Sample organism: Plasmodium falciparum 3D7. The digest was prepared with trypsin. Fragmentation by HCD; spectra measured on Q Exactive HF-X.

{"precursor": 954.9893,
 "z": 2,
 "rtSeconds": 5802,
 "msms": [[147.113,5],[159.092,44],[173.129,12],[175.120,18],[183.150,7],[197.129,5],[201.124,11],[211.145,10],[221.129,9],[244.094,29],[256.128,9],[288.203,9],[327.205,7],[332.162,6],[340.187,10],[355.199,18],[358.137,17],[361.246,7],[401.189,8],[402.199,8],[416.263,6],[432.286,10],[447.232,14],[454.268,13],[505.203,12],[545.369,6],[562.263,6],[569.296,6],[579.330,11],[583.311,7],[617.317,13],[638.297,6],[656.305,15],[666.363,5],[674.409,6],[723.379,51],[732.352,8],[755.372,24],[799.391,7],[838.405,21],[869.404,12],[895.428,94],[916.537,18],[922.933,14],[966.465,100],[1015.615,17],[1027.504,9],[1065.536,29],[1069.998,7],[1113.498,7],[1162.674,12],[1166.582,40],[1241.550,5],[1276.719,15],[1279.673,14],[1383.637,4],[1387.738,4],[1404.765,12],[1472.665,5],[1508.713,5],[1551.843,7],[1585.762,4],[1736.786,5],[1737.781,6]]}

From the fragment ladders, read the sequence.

Precursor m/z 954.9893 at 2+ works out to 1907.964 Da neutral mass.

y ions in order from the C-terminus, measured from water plus a proton (19.018):
y1 147.113: +128.095 = K
y3 361.246: +214.133 = a mass that would fit L/I + T
y4 432.286: +71.040 = A
y5 545.369: +113.083 = L/I
y6 674.409: +129.040 = E
y8 916.537: +242.128 = a mass that would fit E + L/I, or K + N
y9 1015.615: +99.078 = V
y10 1162.674: +147.059 = F
y11 1276.719: +114.045 = N
y12 1404.765: +128.046 = Q
y13 1551.843: +147.078 = F
From the last y ion to the whole peptide (MH+): 357.13 = an unread stretch

Beginning at a proton (1.007), read the b ions from the N-terminus:
b2 244.094: +243.087 = a mass that would fit D + Q, or E + N, or G + W
b3 358.137: +114.043 = N
b4 505.203: +147.066 = F

The steps fix <243.087>NFQNFV<242.128>ELA<214.133>K, where a mass stands for residues that they leave open. Any L could be I.

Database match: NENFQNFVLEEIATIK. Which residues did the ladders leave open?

- NE: calculated 243.086, observed 243.087
- LE: calculated 242.127, observed 242.128
- TI: calculated 214.132, observed 214.133
The peptide's calculated mass is 1907.963 Da.

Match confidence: confident
Fragment ions: 244.094: b2, 916.537: y8, 1015.615: y9, 358.137: b3, 1276.719: y11, 1162.674: y10, 505.203: b4, 1404.765: y12, 432.286: y4, 1551.843: y13, 361.246: y3, 674.409: y6, 545.369: y5, 147.113: y1, 1387.738: y12-17